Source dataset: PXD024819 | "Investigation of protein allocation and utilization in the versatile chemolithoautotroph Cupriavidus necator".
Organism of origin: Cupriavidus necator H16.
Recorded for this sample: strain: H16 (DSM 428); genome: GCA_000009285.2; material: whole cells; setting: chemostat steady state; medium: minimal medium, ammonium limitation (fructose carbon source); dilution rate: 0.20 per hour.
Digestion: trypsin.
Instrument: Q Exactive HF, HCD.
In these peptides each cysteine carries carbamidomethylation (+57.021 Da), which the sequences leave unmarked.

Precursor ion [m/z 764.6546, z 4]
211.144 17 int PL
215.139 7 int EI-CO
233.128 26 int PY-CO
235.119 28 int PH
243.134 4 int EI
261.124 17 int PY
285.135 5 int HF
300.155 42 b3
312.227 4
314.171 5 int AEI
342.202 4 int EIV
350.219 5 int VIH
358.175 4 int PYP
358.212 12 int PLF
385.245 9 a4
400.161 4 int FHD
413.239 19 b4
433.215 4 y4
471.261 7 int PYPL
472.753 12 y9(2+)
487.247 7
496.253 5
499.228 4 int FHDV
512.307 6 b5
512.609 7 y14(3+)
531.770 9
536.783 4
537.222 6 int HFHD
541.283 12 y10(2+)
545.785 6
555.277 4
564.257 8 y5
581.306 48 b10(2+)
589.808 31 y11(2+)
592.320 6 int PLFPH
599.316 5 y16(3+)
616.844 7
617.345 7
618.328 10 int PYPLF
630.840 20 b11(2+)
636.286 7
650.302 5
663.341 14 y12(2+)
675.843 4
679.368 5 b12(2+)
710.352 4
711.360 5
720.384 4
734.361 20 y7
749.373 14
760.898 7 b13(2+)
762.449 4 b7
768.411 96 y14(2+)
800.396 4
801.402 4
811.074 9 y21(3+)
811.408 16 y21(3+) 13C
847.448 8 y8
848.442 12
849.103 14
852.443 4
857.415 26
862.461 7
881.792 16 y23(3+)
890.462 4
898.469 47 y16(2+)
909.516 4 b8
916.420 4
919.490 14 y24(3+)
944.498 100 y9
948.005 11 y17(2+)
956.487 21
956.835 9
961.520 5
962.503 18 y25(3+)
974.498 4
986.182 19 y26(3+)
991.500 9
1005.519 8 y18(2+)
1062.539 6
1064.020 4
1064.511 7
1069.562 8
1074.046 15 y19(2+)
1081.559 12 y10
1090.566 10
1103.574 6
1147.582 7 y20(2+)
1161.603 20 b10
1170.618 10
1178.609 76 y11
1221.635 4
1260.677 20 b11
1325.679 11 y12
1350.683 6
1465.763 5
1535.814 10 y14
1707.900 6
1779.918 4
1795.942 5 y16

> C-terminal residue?
Arginine, R.

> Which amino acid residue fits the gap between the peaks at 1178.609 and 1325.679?
The observed gap, 147.070, agrees with the residue mass of phenylalanine (F), 147.068.

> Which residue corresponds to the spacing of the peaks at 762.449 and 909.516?
The interval measures 147.067 and matches phenylalanine (F), residue mass 147.068.

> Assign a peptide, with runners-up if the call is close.
VAEIVIHFHDVPYPLFPHPLGIMSGNR (confidence 99%)
Looks chimeric with: GDSVTLVGFGSFSAGK/2 at m/z 764.89, with 800.396: y8 | 857.415: y9 | 956.487: y10 | 1069.562: y11 | 1170.618: y12